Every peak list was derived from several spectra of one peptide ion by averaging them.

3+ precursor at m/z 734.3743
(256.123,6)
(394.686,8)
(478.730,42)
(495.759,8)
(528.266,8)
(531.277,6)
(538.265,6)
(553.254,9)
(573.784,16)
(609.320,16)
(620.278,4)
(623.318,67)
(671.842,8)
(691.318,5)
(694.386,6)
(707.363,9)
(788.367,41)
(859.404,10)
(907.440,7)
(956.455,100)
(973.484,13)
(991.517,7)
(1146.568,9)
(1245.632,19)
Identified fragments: y6 = 620.28, y7 = 691.32, y8 = 788.37, y8 2+ = 394.69, y9 = 859.40, y10 = 956.46, y10 2+ = 478.73, y11 2+ = 528.27, y20 2+ = 973.48, b3 = 256.12, b6 = 553.25, b9 = 907.44, b11 2+ = 538.27, b12 = 1146.57, b12 2+ = 573.78, b13 = 1245.63, b13 2+ = 623.32, b14 2+ = 671.84, b15 2+ = 707.36
Peptide: SPAPEAPKEPAAVPAPAAEEGSK, fairly high, 90%
Molecular formula: C96H153N25O34; Theoretical neutral mass: 2200.1012 Da; Intensity explained: 90%; Bonds covered: 10 of 22; Order not shown by the fragments: S1-A3, P4-A6, P7-E9, P10-A11, A18-K23

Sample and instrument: Sample origin: Zea mays. Fragmentation by CID.